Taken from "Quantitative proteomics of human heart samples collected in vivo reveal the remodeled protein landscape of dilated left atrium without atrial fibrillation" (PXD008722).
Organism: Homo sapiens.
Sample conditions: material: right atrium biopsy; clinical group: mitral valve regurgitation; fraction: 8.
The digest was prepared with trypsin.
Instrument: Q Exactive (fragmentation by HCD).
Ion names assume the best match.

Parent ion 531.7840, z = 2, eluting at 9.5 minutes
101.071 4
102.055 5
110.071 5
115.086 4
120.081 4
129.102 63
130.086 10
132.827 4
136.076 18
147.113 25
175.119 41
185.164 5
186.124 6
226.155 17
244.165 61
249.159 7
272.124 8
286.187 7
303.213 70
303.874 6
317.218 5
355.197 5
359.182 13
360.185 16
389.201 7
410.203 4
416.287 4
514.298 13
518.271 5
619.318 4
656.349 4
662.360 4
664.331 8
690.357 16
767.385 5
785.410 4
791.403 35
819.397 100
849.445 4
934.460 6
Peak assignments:
m/z 147.113: y1 +K
m/z 244.165: y2 +P
m/z 518.271: b4
m/z 619.318: b5 +T
m/z 690.357: b6 +A
m/z 819.397: b7 +E
m/z 410.203: b7²⁺
m/z 129.102: y1-H2O
m/z 130.086: y1-NH3
m/z 226.155: y2-H2O
m/z 355.197: y3-H2O
m/z 662.360: a6
m/z 791.403: a7
m/z 102.055: Imm-E
m/z 120.081: Imm-F
What it could be:
#1 VFRDTAEPK | secure
Mods: none
Calculated mass: 1061.5506 Da
Precursor error: +2.7 ppm
Bond coverage: 5 of 8
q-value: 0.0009
Organism: Homo sapiens
Measured neutral mass: 1061.553 Da
Order not shown by the fragments: V1-D4